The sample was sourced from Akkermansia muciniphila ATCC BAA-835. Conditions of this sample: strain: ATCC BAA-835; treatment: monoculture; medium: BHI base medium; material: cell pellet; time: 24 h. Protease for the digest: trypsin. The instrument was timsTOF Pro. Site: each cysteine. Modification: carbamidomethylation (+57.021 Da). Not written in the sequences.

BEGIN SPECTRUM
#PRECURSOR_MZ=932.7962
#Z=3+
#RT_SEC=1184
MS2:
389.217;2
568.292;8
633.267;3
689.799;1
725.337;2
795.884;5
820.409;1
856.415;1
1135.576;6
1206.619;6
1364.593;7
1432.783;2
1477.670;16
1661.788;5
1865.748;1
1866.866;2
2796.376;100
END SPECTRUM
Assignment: VEVADSRDDYDVLIAPDGNILHVDR - fairly confident, 90%
Molecular formula: C120H190N34O43 | Calculated monoisotopic mass: 2795.3726 Da | Mass error: -2.1 ppm | Bond coverage: 6 of 24 | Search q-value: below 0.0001 | Measured neutral mass: 2795.367 Da | Residues whose order the peaks leave open: V1-D11, P16-H22, V23-R25
Fragment ions: {"2796.376": "p", "1477.670": "b13", "568.292": "y10(2+)", "1364.593": "b12", "1135.576": "y10", "1206.619": "y11", "1661.788": "b15", "795.884": "b14(2+)", "633.267": "b11(2+)", "389.217": "y3", "1432.783": "y13"}